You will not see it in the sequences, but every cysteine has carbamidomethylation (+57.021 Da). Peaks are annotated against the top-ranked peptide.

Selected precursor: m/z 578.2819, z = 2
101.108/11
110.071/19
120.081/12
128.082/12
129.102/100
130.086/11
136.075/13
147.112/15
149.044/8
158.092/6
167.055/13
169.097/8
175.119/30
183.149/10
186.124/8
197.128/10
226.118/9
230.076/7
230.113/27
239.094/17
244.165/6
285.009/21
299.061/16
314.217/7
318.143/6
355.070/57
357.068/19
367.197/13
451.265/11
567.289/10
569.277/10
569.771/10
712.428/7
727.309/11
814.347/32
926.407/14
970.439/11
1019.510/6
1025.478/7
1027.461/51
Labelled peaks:
- 101.108: a1
- 120.081: imm(F)
- 158.092: y1-NH3
- 169.097: b2-NH3
- 175.119: y1
- 186.124: b2
- 226.118: b3-NH3
- 567.289: y5
- 569.277: precursor-H2O²⁺
- 569.771: precursor-NH3²⁺
- 727.309: y6
- 814.347: y7
- 970.439: y9
- 1027.461: y10
Best match: KGGVSCGTSFR
Assignment confidence: very strong
Mass error: -0.9 ppm
Matched intensity: 33%
Observed mass: 1154.549 Da

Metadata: This sample is of Homo sapiens origin. Experimental condition: run type: fraction series; strain: MHCC97H; material: cells; health: hepatocellular carcinoma; method: Q Exactive, data-dependent LC-MS/MS. Fragmentation by HCD.